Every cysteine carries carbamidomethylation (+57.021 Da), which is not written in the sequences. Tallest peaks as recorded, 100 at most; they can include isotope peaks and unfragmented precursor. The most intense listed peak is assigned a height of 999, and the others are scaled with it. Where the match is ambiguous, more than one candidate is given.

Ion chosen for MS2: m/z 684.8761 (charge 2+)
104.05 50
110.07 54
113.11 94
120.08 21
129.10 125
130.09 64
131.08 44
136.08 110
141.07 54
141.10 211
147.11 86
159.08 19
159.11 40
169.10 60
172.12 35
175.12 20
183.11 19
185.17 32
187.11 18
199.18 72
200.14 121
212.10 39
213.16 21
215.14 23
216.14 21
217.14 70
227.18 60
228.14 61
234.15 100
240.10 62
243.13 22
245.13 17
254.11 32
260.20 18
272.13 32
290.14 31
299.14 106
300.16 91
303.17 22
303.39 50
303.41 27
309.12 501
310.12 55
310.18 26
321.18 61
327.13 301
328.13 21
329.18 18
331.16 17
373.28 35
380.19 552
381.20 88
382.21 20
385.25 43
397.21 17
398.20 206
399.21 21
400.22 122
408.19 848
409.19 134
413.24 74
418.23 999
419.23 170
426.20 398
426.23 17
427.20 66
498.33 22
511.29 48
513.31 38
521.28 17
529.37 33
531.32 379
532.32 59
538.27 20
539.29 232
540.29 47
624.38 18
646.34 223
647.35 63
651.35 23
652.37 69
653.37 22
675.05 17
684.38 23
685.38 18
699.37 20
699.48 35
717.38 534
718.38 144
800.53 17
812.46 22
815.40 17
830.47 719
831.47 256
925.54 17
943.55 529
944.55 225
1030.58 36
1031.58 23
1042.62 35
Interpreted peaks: 147.11 y1; 234.15 y2; 321.18 y3; 418.23 y4; 531.32 y5; 646.34 y6; 717.38 y7; 830.47 y8; 943.55 y9; 1042.62 y10; 240.10 b3; 327.13 b4; 426.20 b5; 539.29 b6; 652.37 b7; 129.10 y1-18; 130.09 y1-17; 216.14 y2-18; 303.17 y3-18; 400.22 y4-18; 513.31 y5-18; 699.37 y7-18; 812.46 y8-18; 925.54 y9-18; 309.12 b4-18; 408.19 b5-18; 521.28 b6-18; 141.07 a2; 212.10 a3; 299.14 a4; 398.20 a5; 511.29 a6; 624.38 a7; 131.08 internal-AS-28; 159.08 internal-AS; 159.11 internal-SV-28; 169.10 internal-SV-18; 185.17 internal-VI-28; 187.11 internal-SV; 199.18 internal-IL-28; 213.16 internal-VI; 227.18 internal-IL; 254.11 internal-PSS-18; 272.13 internal-PSS; 300.16 internal-LAD; 397.21 internal-ADLP; 413.24 internal-ILAD; 310.12 b4-18+i; 328.13 b4+i; 399.21 a5+i; 409.19 b5-18+i; 419.23 y4+i; 427.20 b5+i; 532.32 y5+i; 540.29 b6+i; 647.35 y6+i; 653.37 b7+i; 718.38 y7+i; 831.47 y8+i; 944.55 y9+i
Candidate: (pyro)-QGASVILADLPSSK
Reliability: very high, 99%
Mods: cyclisation to pyroglutamate on the N-terminus
Molecular formula: C60H101N15O21
Calculated mass: 1367.7296 Da
Share of listed intensity explained: 81%
Protein's organism: Drosophila melanogaster
Measured neutral mass: 1367.738 Da
Order taken from the database: Q1-A3

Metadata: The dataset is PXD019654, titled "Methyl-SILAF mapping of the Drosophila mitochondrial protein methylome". Source species: Drosophila melanogaster. The proteins were cleaved with trypsin. Note that fragmentation was by HCD.